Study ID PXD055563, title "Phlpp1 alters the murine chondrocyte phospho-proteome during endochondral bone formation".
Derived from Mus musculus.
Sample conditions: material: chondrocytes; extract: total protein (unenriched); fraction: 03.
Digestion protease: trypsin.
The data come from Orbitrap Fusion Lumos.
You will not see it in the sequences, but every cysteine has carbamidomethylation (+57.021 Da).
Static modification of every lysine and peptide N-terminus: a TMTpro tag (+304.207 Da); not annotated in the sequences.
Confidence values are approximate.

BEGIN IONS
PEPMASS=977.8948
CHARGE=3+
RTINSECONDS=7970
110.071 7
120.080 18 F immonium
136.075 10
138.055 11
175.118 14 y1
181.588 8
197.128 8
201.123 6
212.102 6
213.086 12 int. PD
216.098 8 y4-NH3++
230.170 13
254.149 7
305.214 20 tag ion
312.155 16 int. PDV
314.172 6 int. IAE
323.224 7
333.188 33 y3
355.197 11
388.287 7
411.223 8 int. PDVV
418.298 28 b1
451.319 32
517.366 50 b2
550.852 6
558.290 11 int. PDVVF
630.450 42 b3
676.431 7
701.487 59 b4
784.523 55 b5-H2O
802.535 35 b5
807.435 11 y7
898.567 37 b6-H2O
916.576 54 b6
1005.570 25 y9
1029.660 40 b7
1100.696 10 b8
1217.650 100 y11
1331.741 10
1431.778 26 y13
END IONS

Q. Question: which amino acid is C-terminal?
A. Arginine (R)

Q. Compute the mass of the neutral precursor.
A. Result 2930.663 Da; calc: (m/z − 1.00728) × 3.

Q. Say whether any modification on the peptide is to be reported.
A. No, none to report.

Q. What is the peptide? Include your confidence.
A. IVLATNIAETGITIPDVVFVIDTGR - confident

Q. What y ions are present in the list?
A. y1, y3, y7, y9, y11 and y13.

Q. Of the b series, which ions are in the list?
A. b1, b2, b3, b4, b5, b6, b7 and b8.

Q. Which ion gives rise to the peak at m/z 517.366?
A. For m/z 517.366, the assignment is b2: the first 2 residues (IV), charge 1+.

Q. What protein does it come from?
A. ATP-dependent RNA helicase DHX29 (Dhx29, Q6PGC1), residues 925 to 949.